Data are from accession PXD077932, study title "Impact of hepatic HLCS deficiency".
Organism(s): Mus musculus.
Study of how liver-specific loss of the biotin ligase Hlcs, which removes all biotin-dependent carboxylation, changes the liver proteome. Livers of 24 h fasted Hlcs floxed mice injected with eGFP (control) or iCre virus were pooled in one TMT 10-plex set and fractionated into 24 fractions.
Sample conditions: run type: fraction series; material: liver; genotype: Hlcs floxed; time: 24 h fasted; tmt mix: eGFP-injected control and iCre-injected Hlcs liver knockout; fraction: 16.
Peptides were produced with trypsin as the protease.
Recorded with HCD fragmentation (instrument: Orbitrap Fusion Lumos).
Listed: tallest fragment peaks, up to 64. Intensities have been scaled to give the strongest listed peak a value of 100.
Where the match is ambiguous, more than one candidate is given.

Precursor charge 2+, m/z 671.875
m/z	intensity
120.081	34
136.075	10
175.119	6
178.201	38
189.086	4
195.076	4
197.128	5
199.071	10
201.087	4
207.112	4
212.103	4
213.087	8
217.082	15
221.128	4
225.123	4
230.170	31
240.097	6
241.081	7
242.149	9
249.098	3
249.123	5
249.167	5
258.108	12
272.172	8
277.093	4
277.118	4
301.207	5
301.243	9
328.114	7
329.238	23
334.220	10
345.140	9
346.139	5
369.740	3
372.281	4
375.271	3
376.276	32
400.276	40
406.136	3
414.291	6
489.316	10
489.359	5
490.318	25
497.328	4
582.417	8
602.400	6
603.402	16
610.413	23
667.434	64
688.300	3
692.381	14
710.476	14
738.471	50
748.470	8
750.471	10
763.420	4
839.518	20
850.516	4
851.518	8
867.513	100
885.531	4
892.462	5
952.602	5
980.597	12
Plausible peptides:
1. (tmt)-VAPLGAELQES (confidence 99%)
Modifications: a TMT 6/10/11-plex tag on the N-terminus
Molecular formula: C56[13C]4H100N13[15N]O20
Monoisotopic mass: 1341.7343 Da
Bond coverage: 8 of 10
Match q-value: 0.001
Precursor neutral mass: 1341.735 Da
Cleavage: one end was not made by the enzyme
Order not fixed by the main ion series: Q9-S11
Labelled peaks: {"b7": 867.513, "b5": 667.434, "b6": 738.471, "b2": 400.276, "tag ion": 230.170, "b4": 610.413, "b1": 329.238, "a7": 839.518, "y2-H2O": 217.082, "a6": 710.476, "b8": 980.597, "QE internal": 258.108, "LQ internal": 242.149, "a1": 301.243, "y3-H2O": 345.140, "a4": 582.417, "QE-H2O internal": 240.097, "a8": 952.602, "a2": 372.281, "AE internal": 201.087, "b3": 497.328}